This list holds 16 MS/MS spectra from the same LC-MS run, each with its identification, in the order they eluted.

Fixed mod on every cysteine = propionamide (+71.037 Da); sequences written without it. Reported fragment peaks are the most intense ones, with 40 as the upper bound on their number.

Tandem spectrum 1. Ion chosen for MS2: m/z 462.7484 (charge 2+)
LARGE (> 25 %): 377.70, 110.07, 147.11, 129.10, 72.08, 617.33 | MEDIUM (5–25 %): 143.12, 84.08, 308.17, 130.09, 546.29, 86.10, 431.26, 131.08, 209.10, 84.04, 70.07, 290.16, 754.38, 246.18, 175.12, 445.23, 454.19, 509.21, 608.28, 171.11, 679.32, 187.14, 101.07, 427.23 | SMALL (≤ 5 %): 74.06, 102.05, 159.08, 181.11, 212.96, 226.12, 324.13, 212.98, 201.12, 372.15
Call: AVHADGQVK (confident, 99%)
Error: -0.3 ppm; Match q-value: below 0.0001; Neutral mass: 923.482 Da
Peak labels:
72.08 imm V
84.04 imm Q-NH3
84.08 imm K-NH3
101.07 imm Q
110.07 imm H
129.10 y1-H2O
130.09 y1-NH3
143.12 a2
147.11 y1
171.11 b2
181.11 HA-CO internal
209.10 HA internal
246.18 y2
290.16 b3-H2O
308.17 b3
324.13 HAD internal
377.70 y7(2+)
427.23 y8(2+)
431.26 y4
546.29 y5
617.33 y6
679.32 b7
754.38 y7

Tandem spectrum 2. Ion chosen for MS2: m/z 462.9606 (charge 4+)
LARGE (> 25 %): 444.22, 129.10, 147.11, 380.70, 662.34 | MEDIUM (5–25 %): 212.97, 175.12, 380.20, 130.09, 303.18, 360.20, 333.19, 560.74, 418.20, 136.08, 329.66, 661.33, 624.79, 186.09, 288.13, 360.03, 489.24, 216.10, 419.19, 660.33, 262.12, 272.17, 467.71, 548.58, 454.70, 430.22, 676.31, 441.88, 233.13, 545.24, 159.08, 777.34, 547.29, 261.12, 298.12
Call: TNANAEKADEEEKEDR (confident, 99%)
Error: -0.0 ppm; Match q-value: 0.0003; Neutral mass: 1847.813 Da
Peak labels:
175.12 y1
216.10 b2
329.66 y5-H2O(2+)
419.19 y3
467.71 y7(2+)
545.24 y14(3+)
547.29 y4
560.74 y9(2+)
624.79 y10(2+)
676.31 y5

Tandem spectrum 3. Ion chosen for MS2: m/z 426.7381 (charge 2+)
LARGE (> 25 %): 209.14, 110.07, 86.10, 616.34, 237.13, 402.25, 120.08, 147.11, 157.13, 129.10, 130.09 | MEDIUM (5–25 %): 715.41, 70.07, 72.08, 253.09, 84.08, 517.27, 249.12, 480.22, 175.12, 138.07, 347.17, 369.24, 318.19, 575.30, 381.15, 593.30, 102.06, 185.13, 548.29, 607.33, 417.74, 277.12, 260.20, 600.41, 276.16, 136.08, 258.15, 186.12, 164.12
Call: HVVDGIGR (confident, 99%)
Error: +0.3 ppm; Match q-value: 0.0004; Neutral mass: 851.462 Da
Peak labels:
72.08 imm V
86.10 imm L/I
110.07 imm H
175.12 y1
209.14 a2
237.13 b2
318.19 b3-H2O
402.25 y4
517.27 y5
616.34 y6
715.41 y7

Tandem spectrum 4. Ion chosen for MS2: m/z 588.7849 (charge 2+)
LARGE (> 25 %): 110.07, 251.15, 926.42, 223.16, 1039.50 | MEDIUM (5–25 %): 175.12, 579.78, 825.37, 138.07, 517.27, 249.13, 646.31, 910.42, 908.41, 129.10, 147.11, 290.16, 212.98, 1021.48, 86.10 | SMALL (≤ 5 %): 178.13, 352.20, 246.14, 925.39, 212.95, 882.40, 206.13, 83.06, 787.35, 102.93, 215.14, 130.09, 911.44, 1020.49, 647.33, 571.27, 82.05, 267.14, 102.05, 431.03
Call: HITTTEMESK (probable, 90%)
Error: +5.1 ppm; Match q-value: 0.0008; Neutral mass: 1175.555 Da
Peak labels:
86.10 imm L/I
102.05 imm E
110.07 imm H
129.10 y1-H2O
130.09 y1-NH3
147.11 y1
215.14 IT internal
223.16 a2
251.15 b2
352.20 b3
579.78 prec-H2O(2+)
825.37 y7
908.41 y8-H2O
925.39 b8-H2O
926.42 y8
1021.48 y9-H2O
1039.50 y9

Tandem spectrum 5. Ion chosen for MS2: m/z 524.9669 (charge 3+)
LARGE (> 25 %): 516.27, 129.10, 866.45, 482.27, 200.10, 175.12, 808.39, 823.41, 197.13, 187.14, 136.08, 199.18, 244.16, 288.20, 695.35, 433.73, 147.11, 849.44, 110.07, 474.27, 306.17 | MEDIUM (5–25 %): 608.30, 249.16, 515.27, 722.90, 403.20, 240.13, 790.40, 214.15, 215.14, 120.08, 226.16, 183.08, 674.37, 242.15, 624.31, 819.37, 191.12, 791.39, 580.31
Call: KPPGTLLPSAHAVER (probable, 90%)
Error: +0.3 ppm; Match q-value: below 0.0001; Neutral mass: 1571.879 Da
Peak labels:
110.07 imm H
175.12 y1
226.16 b2
306.17 y5(2+)
433.73 y8(2+)
474.27 y4
482.27 y14(3+)
674.37 y13(2+)
722.90 y14(2+)
866.45 y8

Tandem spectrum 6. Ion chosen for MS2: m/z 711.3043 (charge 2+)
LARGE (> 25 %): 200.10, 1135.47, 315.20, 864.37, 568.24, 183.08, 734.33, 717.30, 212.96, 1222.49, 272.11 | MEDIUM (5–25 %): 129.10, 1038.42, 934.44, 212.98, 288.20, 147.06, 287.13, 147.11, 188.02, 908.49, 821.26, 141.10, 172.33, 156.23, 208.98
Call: AQSPCFGDDDPAK (confident, 99%)
Error: +0.8 ppm; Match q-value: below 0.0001; Neutral mass: 1420.594 Da
Peak labels:
129.10 y1-H2O
147.11 y1
183.08 b2-NH3
200.10 b2
272.11 PC internal
287.13 b3
315.20 y3
568.24 y10(2+)
717.30 y7
864.37 y8
1038.42 y9
1135.47 y10
1222.49 y11

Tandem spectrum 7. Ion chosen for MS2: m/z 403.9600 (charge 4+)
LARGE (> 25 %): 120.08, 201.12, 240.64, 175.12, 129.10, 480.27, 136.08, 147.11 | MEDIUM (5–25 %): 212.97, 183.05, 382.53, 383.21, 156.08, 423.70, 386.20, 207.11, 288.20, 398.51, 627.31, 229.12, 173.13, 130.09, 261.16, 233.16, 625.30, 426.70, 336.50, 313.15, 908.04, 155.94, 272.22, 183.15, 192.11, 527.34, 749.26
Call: DIQPSILHNDPHAR (probable, 90%)
Error: -0.5 ppm; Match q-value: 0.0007; Neutral mass: 1611.811 Da
Peak labels:
175.12 y1
192.11 y3(2+)
201.12 a2
229.12 b2
240.64 y4(2+)
383.21 y3
423.70 y7(2+)
480.27 y4

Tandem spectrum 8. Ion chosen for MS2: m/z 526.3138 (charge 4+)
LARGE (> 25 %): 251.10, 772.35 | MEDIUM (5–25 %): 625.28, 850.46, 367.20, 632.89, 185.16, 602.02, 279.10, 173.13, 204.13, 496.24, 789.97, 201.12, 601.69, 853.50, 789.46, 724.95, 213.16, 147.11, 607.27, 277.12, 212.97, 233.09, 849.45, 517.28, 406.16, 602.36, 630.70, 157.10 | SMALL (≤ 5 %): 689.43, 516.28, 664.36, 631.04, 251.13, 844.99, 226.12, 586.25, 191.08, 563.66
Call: IVSPQEALPGRKEPLVVAAK (probable, 90%)
Error: +0.1 ppm; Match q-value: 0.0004; Neutral mass: 2101.226 Da
Peak labels:
147.11 y1
185.16 a2
201.12 y2-NH3
213.16 b2
601.69 y17(3+)
602.02 y17(3+) isotope
630.70 y18(3+)
632.89 y12(2+)
689.43 y13(2+)
724.95 y14(2+)
789.46 y15(2+)
789.97 y15(2+) isotope
844.99 y16-NH3(2+)
853.50 y16(2+)
Probable second peptide in the scan: DYFEEYGK/2 at m/z 525.72, with y2 204.13, b2 279.10, y3 367.20, y4 496.24, y5 625.28, y6 772.35

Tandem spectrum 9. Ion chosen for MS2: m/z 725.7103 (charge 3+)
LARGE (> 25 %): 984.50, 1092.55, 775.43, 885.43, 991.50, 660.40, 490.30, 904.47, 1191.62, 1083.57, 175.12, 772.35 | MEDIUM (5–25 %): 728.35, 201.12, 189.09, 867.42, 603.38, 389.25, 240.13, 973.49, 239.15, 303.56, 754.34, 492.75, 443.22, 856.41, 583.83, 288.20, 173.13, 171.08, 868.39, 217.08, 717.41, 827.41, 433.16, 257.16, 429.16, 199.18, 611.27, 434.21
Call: KQPESDSLVVTSEDGITTIR (confident, 99%)
Error: +1.1 ppm; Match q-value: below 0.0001; Neutral mass: 2174.109 Da
Peak labels:
171.08 TS-H2O internal
173.13 SL-CO internal
175.12 y1
189.09 TS internal
201.12 SL internal
217.08 ES internal
239.15 b2-H2O
240.13 b2-NH3
257.16 b2
288.20 y2
389.25 y3
429.16 PESD internal
433.16 TSED internal
434.21 b8-H2O(2+)
443.22 b8(2+)
490.30 y4
492.75 b9(2+)
603.38 y5
660.40 y6
754.34 b7-H2O
772.35 b7
775.43 y7
867.42 b8-H2O
885.43 b8
904.47 y8
973.49 y9-H2O
984.50 b9
991.50 y9
1083.57 b10
1092.55 y10
1191.62 y11

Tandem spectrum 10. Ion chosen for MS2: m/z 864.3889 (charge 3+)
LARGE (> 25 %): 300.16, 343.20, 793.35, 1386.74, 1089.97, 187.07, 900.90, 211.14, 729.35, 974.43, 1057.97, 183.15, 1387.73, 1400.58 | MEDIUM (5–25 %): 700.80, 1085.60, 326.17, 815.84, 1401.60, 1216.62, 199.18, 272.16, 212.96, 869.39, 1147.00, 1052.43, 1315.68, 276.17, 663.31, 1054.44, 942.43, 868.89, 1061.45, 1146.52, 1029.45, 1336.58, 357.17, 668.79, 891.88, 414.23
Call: GELLGCFGLTEPNHGSDPSGM(+15.99)ETR (probable, 90%)
Error: +0.8 ppm; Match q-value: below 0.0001; Neutral mass: 2590.145 Da
Peak labels:
187.07 b2
272.16 a3
276.17 y2
300.16 b3
700.80 y13(2+)
729.35 y7-CH4SO
793.35 y7
815.84 y15(2+)
891.88 y17-H2O(2+)
900.90 y17(2+)
942.43 y18-CH4SO(2+)
974.43 y18(2+)
1029.45 y19-CH4SO(2+)
1052.43 y10
1057.97 y20-CH4SO(2+)
1061.45 y19(2+)
1089.97 y20(2+)
1400.58 y13

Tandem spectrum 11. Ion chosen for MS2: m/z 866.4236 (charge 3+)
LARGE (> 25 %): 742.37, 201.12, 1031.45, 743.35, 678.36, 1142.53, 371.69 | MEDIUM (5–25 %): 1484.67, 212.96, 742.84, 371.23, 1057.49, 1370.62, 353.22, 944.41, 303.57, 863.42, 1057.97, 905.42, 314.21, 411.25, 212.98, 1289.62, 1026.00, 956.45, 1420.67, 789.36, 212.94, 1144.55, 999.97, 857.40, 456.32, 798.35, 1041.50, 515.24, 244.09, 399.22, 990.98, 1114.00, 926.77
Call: SLLGLDSGELQGGPELSSDPSM(+15.99)HVR (confident, 99%)
Error: +2.0 ppm; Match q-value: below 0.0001; Neutral mass: 2596.249 Da
Peak labels:
201.12 b2
314.21 b3
353.22 b4-H2O
371.23 b4
371.69 y6(2+)
411.25 y3
678.36 y6-CH4SO
742.37 y6
742.84 y14(2+)
743.35 y14(2+) isotope
798.35 y15-NH3(2+)
857.40 y7
863.42 y16(2+)
944.41 y8
956.45 y18(2+)
999.97 y19(2+)
1031.45 y9
1057.49 y20(2+)
1142.53 y22(2+)
1144.55 y10
1370.62 y12
1484.67 y14

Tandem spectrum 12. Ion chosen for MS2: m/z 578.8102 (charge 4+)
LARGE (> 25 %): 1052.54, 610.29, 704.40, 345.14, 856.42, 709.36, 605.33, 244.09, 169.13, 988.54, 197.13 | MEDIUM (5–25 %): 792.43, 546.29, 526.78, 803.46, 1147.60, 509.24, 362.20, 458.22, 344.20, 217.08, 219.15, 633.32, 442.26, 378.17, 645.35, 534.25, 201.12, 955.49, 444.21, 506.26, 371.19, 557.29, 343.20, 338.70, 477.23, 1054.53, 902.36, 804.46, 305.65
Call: VKDVYVVTDQIPVFVTM(+15.99)SQK (confident, 99%)
Error: -0.7 ppm; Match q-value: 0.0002; Neutral mass: 2311.212 Da
Peak labels:
169.13 PV-CO internal
197.13 PV internal
201.12 VT internal
217.08 TD internal
244.09 DQ internal
305.65 y5(2+)
343.20 b3
344.20 y3-H2O
345.14 TDQ internal
362.20 y3
378.17 DVY internal
442.26 b4
444.21 VTDQ internal
458.22 TDQI internal
477.23 DVYV internal
506.26 KDVY internal
509.24 y4
526.78 y9(2+)
546.29 y5-CH4SO
605.33 b5
610.29 y5
645.35 y6-CH4SO
704.40 b6
709.36 y6
792.43 y7-CH4SO
803.46 b7
856.42 y7
955.49 y8
988.54 y9-CH4SO
1052.54 y9
1147.60 b10

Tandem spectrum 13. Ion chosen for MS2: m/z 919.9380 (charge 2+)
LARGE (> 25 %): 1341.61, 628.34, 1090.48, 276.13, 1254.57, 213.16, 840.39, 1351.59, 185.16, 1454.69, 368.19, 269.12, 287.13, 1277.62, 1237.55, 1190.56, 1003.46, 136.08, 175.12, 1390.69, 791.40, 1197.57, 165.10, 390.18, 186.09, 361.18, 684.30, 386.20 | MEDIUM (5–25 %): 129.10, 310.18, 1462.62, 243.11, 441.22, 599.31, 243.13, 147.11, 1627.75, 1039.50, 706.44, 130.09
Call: LVFQNFSYGVNEMYK (probable, 90%)
Error: -5.1 ppm; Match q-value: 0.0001; Neutral mass: 1837.861 Da
Peak labels:
129.10 y1-H2O
130.09 y1-NH3
136.08 imm Y
147.11 y1
185.16 a2
213.16 b2
310.18 y2
390.18 FQN internal
441.22 y3
684.30 y5
840.39 y7
1003.46 y8
1039.50 b9-NH3
1090.48 y9
1237.55 y10
1351.59 y11
1462.62 y12-NH3

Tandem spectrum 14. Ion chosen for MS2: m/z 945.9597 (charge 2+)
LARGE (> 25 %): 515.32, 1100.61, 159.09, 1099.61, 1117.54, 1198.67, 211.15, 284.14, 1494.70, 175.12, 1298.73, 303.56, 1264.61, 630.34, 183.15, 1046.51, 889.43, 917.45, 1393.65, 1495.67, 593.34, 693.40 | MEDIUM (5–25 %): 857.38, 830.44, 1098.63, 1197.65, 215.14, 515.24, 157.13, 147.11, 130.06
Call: LPWTEFAESAEDGPTIK (confident, 99%)
Error: +0.1 ppm; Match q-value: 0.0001; Neutral mass: 1889.905 Da
Peak labels:
147.11 y1
159.09 imm W
183.15 a2
211.15 b2
215.14 TI internal
284.14 PW internal
515.24 y10-NH3(2+)
515.32 y5
630.34 y6
830.44 y8
889.43 y16(2+)
917.45 y9
1046.51 y10
1117.54 y11
1264.61 y12
1393.65 y13
1494.70 y14

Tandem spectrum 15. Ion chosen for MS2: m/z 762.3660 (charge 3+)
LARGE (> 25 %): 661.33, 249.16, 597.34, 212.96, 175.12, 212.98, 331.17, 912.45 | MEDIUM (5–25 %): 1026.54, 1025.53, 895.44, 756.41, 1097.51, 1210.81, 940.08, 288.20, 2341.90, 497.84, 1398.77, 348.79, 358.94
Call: YLEQLHQLYSDSFPM(+15.99)ELR (probable, 90%)
Error: -3.2 ppm; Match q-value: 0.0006; Neutral mass: 2284.076 Da
Peak labels:
175.12 y1
249.16 a2
288.20 y2
331.17 y5(2+)
597.34 y5-CH4SO
661.33 y5
895.44 y7
912.45 b7
1025.53 b8
1026.54 b8 isotope
1097.51 y9

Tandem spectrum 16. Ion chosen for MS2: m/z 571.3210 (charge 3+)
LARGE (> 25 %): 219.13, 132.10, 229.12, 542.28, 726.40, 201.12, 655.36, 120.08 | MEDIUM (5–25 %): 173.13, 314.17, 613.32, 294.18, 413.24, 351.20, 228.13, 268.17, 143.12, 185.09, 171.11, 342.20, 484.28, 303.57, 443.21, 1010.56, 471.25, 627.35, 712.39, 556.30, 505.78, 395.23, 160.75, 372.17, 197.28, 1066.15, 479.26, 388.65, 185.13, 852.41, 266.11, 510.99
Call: VEIEAIAVQGPLTTASL (confident, 99%)
Error: +0.5 ppm; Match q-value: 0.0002; Neutral mass: 1710.941 Da
Peak labels:
132.10 y1
143.12 AV-CO internal
171.11 AV internal
185.13 AI internal
201.12 a2
219.13 y2
228.13 VQ internal
229.12 b2
268.17 GPL internal
314.17 IEA internal
342.20 b3
471.25 b4
484.28 PLTTA internal
542.28 b5
655.36 b6
726.40 b7
1010.56 b10

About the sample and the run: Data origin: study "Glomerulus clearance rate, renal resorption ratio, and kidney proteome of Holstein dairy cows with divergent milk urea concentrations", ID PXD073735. The sample was prepared from Bos taurus. The sample: strain: German Holstein; material: kidney cortex and medulla; medium: total mixed ration, 15% crude protein. Proteins were subjected to digestion with trypsin. Instrument = Q Exactive HF.